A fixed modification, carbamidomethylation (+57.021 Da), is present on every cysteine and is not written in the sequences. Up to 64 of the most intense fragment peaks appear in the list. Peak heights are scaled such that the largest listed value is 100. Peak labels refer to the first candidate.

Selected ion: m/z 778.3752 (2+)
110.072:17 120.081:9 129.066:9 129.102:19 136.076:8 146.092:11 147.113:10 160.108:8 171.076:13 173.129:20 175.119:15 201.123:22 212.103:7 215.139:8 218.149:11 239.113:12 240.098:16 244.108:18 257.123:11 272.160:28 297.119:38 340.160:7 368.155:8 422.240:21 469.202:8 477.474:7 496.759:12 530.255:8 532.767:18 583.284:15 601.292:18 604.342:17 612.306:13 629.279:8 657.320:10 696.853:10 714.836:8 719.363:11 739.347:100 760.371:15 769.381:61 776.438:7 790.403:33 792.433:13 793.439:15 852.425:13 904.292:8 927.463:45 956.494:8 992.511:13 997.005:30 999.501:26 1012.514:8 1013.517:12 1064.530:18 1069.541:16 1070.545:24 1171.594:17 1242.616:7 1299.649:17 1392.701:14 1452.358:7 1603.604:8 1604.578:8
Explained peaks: 175.119 y1+, 604.342 y6+, 719.363 y7+, 790.403 y8+, 927.463 y9+, 1064.530 y10+, 532.767 y10++, 583.284 y11++, 244.108 b2+, 629.279 b5+, 769.381 precursor-H2O++, 272.160 internal ALS, 110.072 immonium H, 120.081 immonium F
Rank 1: GWFTHHADALSASR (0.99)
Modified residues: none; Explained intensity: 30%; Source protein: Multifunctional tryptophan biosynthesis protein (A0A0F7SKP6); Residues the ladder does not order: G1-W2, A9-S13

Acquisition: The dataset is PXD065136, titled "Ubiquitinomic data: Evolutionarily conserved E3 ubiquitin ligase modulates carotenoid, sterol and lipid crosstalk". Taxon: Phaffia rhodozyma. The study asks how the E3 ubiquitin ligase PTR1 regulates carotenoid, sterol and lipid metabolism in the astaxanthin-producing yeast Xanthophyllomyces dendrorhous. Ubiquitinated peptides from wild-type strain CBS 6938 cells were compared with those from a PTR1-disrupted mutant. Sample details: strain: CBS 6938; material: cells; time: 12 h culture; extract: K-ε-GG ubiquitin remnant peptide enrichment. The proteins were cleaved with trypsin. Spectra were recorded on Q Exactive HF-X using HCD fragmentation.